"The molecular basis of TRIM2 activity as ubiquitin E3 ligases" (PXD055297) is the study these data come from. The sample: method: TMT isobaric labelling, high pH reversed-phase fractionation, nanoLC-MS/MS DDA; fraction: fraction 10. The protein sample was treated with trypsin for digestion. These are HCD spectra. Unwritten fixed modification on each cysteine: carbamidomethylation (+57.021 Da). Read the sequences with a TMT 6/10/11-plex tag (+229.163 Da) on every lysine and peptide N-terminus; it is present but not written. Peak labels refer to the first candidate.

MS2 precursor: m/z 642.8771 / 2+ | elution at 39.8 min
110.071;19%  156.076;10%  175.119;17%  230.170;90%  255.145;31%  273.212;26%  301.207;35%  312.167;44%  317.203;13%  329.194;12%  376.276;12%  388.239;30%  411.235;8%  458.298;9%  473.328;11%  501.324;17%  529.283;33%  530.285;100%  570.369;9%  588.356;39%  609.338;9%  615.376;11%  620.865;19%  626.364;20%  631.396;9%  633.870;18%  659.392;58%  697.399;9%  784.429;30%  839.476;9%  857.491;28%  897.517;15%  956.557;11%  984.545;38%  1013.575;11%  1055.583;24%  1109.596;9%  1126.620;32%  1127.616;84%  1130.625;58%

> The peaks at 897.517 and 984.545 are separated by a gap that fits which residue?
The interval measures 87.028 and matches serine (S), residue mass 87.032.

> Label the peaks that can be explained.
y1: 175.119
whole tag: 230.170
y2-NH3: 255.145
a1: 273.212
b1: 301.207
y3-NH3: 312.167
y3: 329.194
b2: 388.239
y4-NH3: 411.235
a3: 473.328
b3: 501.324
b4: 588.356
y6-NH3: 609.338
y6: 626.364
a5: 631.396
precursor-H2O++: 633.870
b5: 659.392
y7: 697.399
y8: 784.429
b7-H2O: 839.476
b7: 857.491
y9: 897.517
b8: 956.557
y10: 984.545
b9: 1013.575

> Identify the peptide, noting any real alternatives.
ASLSAPTVGPR
Est. probability: 99%
Other possibilities: none

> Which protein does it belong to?
Non-structural maintenance of chromosomes element 3 homolog (Nsmce3, Q9CPR8, Mus musculus), residues 44 to 54.

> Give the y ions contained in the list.
y1, y3, y6, y7, y8, y9 and y10.

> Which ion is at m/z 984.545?
The signal at m/z 984.545 is annotated y10: the last 10 residues (SLSAPTVGPR), charge 1+.

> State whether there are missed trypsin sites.
Zero missed sites.